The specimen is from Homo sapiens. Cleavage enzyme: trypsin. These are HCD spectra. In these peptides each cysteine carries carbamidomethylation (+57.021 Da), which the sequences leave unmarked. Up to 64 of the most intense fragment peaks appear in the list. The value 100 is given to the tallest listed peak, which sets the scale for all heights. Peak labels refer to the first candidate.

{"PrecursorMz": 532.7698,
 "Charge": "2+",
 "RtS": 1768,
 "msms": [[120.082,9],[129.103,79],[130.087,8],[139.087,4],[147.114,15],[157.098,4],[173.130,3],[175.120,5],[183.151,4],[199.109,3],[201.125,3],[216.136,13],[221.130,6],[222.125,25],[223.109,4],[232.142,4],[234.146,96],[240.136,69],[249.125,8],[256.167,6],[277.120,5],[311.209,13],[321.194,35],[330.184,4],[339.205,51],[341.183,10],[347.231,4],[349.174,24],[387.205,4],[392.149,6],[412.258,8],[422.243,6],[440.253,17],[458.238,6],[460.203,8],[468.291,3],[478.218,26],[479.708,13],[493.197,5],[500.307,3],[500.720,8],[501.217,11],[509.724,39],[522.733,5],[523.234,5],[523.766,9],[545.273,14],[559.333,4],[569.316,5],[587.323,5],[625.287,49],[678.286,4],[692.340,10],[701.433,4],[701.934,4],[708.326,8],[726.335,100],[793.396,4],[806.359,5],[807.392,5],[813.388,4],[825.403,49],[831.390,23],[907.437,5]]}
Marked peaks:
m/z 147.114: y1
m/z 234.146: y2
m/z 349.174: y3
m/z 478.218: y4
m/z 625.287: y5
m/z 726.335: y6
m/z 825.403: y7
m/z 240.136: b2
m/z 339.205: b3
m/z 440.253: b4
m/z 587.323: b5
m/z 831.390: b7
m/z 129.103: y1-18
m/z 130.087: y1-17
m/z 216.136: y2-18
m/z 460.203: y4-18
m/z 708.326: y6-18
m/z 807.392: y7-18
m/z 222.125: b2-18
m/z 223.109: b2-17
m/z 321.194: b3-18
m/z 422.243: b4-18
m/z 569.316: b5-18
m/z 813.388: b7-18
m/z 311.209: a3
m/z 412.258: a4
m/z 523.766: prec-18^2
m/z 173.130: int. VT-28
m/z 201.125: int. VT
m/z 221.130: int. TF-28
m/z 249.125: int. TF
m/z 277.120: int. FE
m/z 392.149: int. FED
m/z 493.197: int. TFED
m/z 120.082: F immonium
Interpretation: (pyro)-QKVTFEDSK
Est. probability: 0.99
Mods: cyclisation to pyroglutamate on the N-terminus | Formula: C47H73N11O17 | Calculated monoisotopic mass: 1063.5186 Da | Mass error: +6.1 ppm | Intensity explained: 80% | Backbone bonds with an ion: 7 of 8 | Protein match: Melanoma inhibitory activity protein 2 (MIA2, Q96PC5) | Organism: Homo sapiens | Precursor neutral mass: 1063.525 Da